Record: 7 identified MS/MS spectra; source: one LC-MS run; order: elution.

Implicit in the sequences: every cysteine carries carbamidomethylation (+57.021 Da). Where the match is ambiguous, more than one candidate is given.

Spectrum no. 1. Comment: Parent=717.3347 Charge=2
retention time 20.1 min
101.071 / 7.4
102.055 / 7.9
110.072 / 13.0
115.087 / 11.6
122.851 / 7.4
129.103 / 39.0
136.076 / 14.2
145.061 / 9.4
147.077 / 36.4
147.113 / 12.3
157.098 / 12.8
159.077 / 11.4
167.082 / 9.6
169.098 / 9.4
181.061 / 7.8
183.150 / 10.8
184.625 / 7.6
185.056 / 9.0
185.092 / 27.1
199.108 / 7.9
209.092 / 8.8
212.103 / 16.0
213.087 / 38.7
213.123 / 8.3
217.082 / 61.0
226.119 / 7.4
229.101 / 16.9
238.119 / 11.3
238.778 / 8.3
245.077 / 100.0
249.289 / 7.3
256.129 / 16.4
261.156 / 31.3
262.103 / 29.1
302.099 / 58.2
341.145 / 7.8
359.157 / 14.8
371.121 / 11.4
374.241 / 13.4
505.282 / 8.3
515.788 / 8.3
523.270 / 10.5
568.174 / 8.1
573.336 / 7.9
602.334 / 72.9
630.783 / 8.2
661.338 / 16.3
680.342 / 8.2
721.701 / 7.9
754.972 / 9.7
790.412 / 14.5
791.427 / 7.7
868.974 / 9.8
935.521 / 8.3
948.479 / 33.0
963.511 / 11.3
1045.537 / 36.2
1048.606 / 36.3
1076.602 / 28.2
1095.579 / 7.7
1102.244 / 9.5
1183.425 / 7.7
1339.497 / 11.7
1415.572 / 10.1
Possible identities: {"DEGSPSASTPMINK": 0.99}
Modified residues: none
Calculated mass: 1432.6504 Da
Bonds covered: 10 of 13
Neutral mass: 1432.655 Da
Peak labels: 147.11: y1 +K, 261.16: y2 +N, 374.24: y3 +I, 505.28: y4 +M, 602.33: y5 +P, 790.41: y7 +ST, 948.48: y9 +SA, 1045.54: y10 +P, 523.27: y10++, 245.08: b2 +DE, 302.10: b3 +G, 129.10: y1-H2O, 371.12: b4-H2O, 217.08: a2, 145.06: int. GS, 157.10: int. SP-CO, 159.08: int. SA, 167.08: int. SP-H2O, 185.09: int. SP, 199.11: int. TP, 229.10: int. PM, 238.12: int. PSA-H2O, 256.13: int. PSA, 102.06: imm(E)

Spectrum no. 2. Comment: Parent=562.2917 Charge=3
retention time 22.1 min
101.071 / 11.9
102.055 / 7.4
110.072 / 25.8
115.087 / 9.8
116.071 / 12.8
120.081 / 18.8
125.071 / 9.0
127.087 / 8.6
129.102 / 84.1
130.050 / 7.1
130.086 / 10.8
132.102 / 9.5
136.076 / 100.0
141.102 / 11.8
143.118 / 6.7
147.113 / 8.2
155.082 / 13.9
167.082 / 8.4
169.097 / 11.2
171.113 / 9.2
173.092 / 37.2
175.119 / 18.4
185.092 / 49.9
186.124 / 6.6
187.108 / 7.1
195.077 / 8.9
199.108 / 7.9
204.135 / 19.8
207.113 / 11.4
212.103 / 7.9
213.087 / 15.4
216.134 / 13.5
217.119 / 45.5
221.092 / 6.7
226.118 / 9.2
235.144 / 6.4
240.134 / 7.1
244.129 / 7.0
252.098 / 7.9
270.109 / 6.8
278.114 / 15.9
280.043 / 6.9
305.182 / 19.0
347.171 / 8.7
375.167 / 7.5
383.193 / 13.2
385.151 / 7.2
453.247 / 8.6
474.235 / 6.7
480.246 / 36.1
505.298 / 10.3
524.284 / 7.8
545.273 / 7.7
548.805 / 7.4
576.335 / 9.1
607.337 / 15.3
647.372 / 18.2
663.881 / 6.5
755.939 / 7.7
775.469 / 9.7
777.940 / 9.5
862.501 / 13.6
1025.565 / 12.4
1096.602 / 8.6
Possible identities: {"N(deam)PGGYVAYSKAATVTGK": 0.99}
Modified residues: deamidation on N1
Calculated mass: 1683.8468 Da
Bonds covered: 12 of 16
Neutral mass: 1683.853 Da
Peak labels: 147.11: y1 +K, 204.14: y2 +G, 305.18: y3 +T, 505.30: y5 +TV, 576.34: y6 +A, 647.37: y7 +A, 775.47: y8 +K, 862.50: y9 +S, 1025.57: y10 +Y, 1096.60: y11 +A, 548.81: y11++, 213.09: b2 +N(deam)P, 270.11: b3 +G, 129.10: y1-H2O, 130.09: y1-NH3, 186.12: y2-H2O, 187.11: y2-NH3, 195.08: b2-H2O, 252.10: b3-H2O, 185.09: a2, 212.10: int. PGG, 226.12: int. AAT-H2O, 244.13: int. AAT, 278.11: int. GGY, 375.17: int. PGGY, 474.24: int. PGGYV, 545.27: int. PGGYVA, 136.08: imm(Y)

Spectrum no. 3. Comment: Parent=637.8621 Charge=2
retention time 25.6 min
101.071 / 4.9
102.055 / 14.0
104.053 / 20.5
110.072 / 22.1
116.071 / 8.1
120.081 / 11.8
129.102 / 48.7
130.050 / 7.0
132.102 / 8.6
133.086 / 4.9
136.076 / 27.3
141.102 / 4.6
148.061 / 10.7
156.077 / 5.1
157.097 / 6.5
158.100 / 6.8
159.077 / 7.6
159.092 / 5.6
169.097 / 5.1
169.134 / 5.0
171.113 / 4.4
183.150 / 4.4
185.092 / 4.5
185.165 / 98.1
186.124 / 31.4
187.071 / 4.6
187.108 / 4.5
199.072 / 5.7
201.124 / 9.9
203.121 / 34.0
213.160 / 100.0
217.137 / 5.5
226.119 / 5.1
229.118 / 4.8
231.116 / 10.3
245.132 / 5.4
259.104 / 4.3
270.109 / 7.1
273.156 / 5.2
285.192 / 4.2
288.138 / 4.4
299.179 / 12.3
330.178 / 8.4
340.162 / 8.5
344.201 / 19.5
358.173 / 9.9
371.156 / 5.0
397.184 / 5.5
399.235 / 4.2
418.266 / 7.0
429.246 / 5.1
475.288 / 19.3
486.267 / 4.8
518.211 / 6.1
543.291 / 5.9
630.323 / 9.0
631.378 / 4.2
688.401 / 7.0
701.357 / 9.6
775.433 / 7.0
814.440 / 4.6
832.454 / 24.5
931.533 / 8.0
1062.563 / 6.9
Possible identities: {"VIMVGSGGVGKSAL": 0.99}
Modified residues: none
Calculated mass: 1273.7064 Da
Bonds covered: 9 of 13
Neutral mass: 1273.710 Da
Peak labels: 132.10: y1 +L, 418.27: y4 +KSA, 475.29: y5 +G, 631.38: y7 +GV, 688.40: y8 +G, 775.43: y9 +S, 832.45: y10 +G, 1062.56: y12 +MV, 213.16: b2 +VI, 344.20: b3 +M, 814.44: y10-H2O, 185.17: a2, 129.10: int. VG-CO, 157.10: int. VG, 159.08: int. SA, 186.12: int. GK, 203.12: int. MV-CO, 217.14: int. IM-CO, 231.12: int. MV, 245.13: int. IM, 259.10: int. GSGG, 273.16: int. GKS, 285.19: int. VGK, 288.14: int. MVG, 104.05: imm(M)

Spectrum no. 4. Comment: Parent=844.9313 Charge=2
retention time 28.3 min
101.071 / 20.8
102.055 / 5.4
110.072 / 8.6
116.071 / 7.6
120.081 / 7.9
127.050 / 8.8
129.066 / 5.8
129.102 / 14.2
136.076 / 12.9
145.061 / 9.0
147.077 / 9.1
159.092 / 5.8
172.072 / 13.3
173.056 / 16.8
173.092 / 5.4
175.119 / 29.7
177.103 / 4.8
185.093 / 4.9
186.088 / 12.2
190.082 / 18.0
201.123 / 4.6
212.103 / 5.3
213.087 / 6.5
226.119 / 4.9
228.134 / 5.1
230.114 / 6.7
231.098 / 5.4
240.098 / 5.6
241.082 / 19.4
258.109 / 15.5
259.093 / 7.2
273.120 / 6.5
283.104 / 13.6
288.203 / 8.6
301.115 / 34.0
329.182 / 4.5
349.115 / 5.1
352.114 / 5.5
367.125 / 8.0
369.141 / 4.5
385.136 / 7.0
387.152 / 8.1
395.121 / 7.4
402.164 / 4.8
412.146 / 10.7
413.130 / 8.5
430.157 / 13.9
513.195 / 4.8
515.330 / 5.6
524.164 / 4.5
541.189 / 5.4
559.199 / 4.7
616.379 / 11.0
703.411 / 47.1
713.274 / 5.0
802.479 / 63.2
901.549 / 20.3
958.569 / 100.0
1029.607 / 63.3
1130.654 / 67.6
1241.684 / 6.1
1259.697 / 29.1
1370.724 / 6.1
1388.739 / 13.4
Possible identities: {"N(deam)GQEETAGVVSTNLIR": 0.90, "NGQ(deam)EETAGVVSTNLIR": 0.05}
Modified residues: deamidation on N1
Calculated mass: 1687.8377 Da
Bonds covered: 13 of 15
Neutral mass: 1687.848 Da
Peak labels under the best match: 175.12: y1 +R, 288.20: y2 +I, 515.33: y4 +NL, 616.38: y5 +T, 703.41: y6 +S, 802.48: y7 +V, 901.55: y8 +V, 958.57: y9 +G, 1029.61: y10 +A, 1130.65: y11 +T, 1259.70: y12 +E, 1388.74: y13 +E, 173.06: b2 +N(deam)G, 301.12: b3 +Q, 430.16: b4 +E, 559.20: b5 +E, 1241.68: y12-H2O, 1370.72: y13-H2O, 283.10: b3-H2O, 412.15: b4-H2O, 413.13: b4-NH3, 541.19: b5-H2O, 713.27: b7-H2O, 145.06: a2, 273.12: a3, 402.16: a4, 129.07: int. AG, 173.09: int. TA, 186.09: int. GQ, 212.10: int. TAG-H2O, 213.09: int. ET-H2O, 228.13: int. NL, 230.11: int. TAG, 231.10: int. ET, 240.10: int. QE-H2O, 241.08: int. EE-H2O, 258.11: int. QE, 259.09: int. EE, 329.18: int. TNL, 369.14: int. QEE-H2O, 387.15: int. QEE, 101.07: imm(Q), 102.06: imm(E)

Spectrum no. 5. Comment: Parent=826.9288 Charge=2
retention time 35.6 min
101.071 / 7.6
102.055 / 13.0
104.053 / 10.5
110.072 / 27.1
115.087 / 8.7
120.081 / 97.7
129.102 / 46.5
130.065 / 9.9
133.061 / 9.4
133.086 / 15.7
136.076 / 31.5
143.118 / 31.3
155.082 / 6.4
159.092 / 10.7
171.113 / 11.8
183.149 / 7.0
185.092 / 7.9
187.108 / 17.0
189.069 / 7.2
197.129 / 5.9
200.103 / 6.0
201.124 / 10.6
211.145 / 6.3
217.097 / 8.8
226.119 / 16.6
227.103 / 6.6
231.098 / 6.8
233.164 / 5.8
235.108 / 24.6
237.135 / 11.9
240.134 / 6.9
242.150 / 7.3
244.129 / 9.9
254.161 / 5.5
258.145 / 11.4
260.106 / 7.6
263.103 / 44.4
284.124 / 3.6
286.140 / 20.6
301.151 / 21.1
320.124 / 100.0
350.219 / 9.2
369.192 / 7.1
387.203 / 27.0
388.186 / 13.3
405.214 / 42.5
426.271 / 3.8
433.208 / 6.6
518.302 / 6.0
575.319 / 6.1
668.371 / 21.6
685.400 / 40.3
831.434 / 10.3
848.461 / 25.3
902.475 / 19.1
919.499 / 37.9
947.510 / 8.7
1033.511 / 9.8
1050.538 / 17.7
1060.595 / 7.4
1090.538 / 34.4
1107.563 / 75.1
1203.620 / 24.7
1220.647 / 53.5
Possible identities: {"FDGILGMAYPRISVN": 0.99}
Modified residues: none
Calculated mass: 1651.8392 Da
Bonds covered: 9 of 14
Neutral mass: 1651.843 Da
Peak labels: 133.06: y1 +N, 685.40: y6, 848.46: y7 +Y, 919.50: y8 +A, 1050.54: y9 +M, 1107.56: y10 +G, 1220.65: y11 +L, 263.10: b2 +FD, 320.12: b3 +G, 433.21: b4 +I, 301.15: y3-H2O, 668.37: y6-NH3, 831.43: y7-NH3, 902.48: y8-NH3, 1033.51: y9-NH3, 1090.54: y10-NH3, 235.11: a2, 405.21: a4, 143.12: int. GI-CO, 171.11: int. GI, 187.11: int. SV, 189.07: int. GM, 201.12: int. IS, 254.16: int. PR, 260.11: int. GMA, 286.14: int. DGI, 104.05: imm(M), 120.08: imm(F), 136.08: imm(Y)

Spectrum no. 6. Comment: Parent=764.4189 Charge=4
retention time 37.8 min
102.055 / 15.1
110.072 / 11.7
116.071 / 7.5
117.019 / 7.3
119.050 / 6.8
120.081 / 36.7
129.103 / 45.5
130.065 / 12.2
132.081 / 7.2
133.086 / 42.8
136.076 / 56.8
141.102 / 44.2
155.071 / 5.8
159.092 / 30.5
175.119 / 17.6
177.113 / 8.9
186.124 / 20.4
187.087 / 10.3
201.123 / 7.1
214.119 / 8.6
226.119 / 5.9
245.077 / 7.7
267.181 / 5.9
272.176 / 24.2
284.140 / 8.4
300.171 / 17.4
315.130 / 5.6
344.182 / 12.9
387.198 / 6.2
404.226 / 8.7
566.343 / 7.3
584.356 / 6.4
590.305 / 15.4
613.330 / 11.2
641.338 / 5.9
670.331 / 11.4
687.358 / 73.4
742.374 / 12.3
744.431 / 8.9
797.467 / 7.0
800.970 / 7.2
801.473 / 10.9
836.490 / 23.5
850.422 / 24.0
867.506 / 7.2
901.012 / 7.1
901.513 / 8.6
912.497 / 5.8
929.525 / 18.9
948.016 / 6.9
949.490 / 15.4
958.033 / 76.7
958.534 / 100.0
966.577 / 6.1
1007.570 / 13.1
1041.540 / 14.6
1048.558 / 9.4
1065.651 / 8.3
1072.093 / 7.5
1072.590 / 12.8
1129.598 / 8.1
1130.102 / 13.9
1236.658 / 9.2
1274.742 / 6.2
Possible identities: {"LWGKVNVDEVGGEALGRLLVVYPWTQR": 0.99}
Modified residues: none
Calculated mass: 3053.6451 Da
Bonds covered: 18 of 26
Neutral mass: 3053.646 Da
Peak labels: 175.12: y1 +R, 404.23: y3 +TQ, 590.31: y4 +W, 687.36: y5 +P, 344.18: y5++, 850.42: y6 +Y, 949.49: y7 +V, 1048.56: y8 +V, 744.43: y12++, 800.97: y13++ +L, 836.49: y14++ +A, 901.01: y15++ +E, 929.53: y16++ +G, 958.03: y17++ +G, 1007.57: y18++ +V, 1072.09: y19++ +E, 1129.60: y20++ +D, 300.17: b2 +LW, 584.36: b5 +GKV, 797.47: b7 +NV, 912.50: b8 +D, 1041.54: b9 +E, 387.20: y3-NH3, 670.33: y5-NH3, 566.34: b5-H2O, 272.18: a2, 186.12: int. GK, 214.12: int. VN, 245.08: int. DE, 284.14: int. PW, 315.13: int. GGEA, 102.06: imm(E), 136.08: imm(Y), 159.09: imm(W), 801.47: y13++ isotope, 901.51: y15++ isotope, 958.53: y17++ isotope, 1072.59: y19++ isotope, 1130.10: y20++ isotope

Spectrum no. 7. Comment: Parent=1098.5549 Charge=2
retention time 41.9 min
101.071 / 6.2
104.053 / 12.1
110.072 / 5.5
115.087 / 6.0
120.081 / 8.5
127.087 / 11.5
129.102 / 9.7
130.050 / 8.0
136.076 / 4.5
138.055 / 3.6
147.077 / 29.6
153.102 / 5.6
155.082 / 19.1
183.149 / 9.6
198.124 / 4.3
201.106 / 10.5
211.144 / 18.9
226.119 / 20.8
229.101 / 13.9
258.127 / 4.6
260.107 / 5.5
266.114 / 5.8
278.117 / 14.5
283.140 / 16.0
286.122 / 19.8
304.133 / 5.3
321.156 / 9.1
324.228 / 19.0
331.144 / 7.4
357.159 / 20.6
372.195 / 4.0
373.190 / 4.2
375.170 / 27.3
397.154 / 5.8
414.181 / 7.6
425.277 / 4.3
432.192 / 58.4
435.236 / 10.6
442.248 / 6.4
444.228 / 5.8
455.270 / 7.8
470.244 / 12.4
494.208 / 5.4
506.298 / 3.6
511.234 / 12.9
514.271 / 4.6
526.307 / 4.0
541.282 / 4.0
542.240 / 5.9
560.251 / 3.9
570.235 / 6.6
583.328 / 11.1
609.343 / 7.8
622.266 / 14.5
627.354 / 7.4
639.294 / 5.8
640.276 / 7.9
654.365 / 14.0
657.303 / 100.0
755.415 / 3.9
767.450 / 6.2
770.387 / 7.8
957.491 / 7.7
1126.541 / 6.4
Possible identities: {"MATPLLMQALPMGALPQGPMQ": 0.99}
Modified residues: none
Calculated mass: 2195.0975 Da
Bonds covered: 12 of 20
Neutral mass: 2195.095 Da
Peak labels: 147.08: y1 +Q, 278.12: y2 +M, 375.17: y3 +P, 432.19: y4 +G, 560.25: y5 +Q, 657.30: y6 +P, 770.39: y7 +L, 1126.54: y11, 304.13: b3 +MAT, 514.27: b5 +PL, 627.35: b6 +L, 957.49: b9 +MQA, 130.05: y1-NH3, 260.11: y2-H2O, 357.16: y3-H2O, 414.18: y4-H2O, 640.28: y6-NH3, 286.12: b3-H2O, 609.34: b6-H2O, 127.09: int. GP-CO, 155.08: int. GP, 183.15: int. PL-CO, 198.12: int. PQ-CO, 201.11: int. PM-CO, 211.14: int. PL, 226.12: int. PQ, 229.10: int. PM, 283.14: int. PQG, 324.23: int. PLL, 331.14: int. MQA, 373.19: int. LMQ, 425.28: int. TPLL, 444.23: int. LMQA, 455.27: int. PLLM, 470.24: int. PMGAL, 511.23: int. PQGPM, 583.33: int. PLLMQ, 654.37: int. PLLMQA, 101.07: imm(Q), 104.05: imm(M)

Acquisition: Source species: Homo sapiens. The study asks why the celiac disease associated HLA-DQ variants DQ2.5, DQ2.2 and DQ7.5 carry different disease risks by comparing the self-peptides they present. HLA-DQ molecules were affinity purified from nine EBV-transformed B-lymphoblastoid cell lines, three per DQ type, and the bound peptides were eluted. Each cell line had two biological experiments, each run in triplicate by LC-MS/MS, for label-free relative quantification and binding motif analysis. The sample: strain: EBV-transformed B-lymphoblastoid cell line; material: cells; medium: RPMI with 10% fetal calf serum; extract: HLA-DQ bound peptides, anti-DQ affinity purification and acid elution; method: nano-LC C18, Q Exactive data-dependent acquisition, positive mode. Dissociation method: HCD.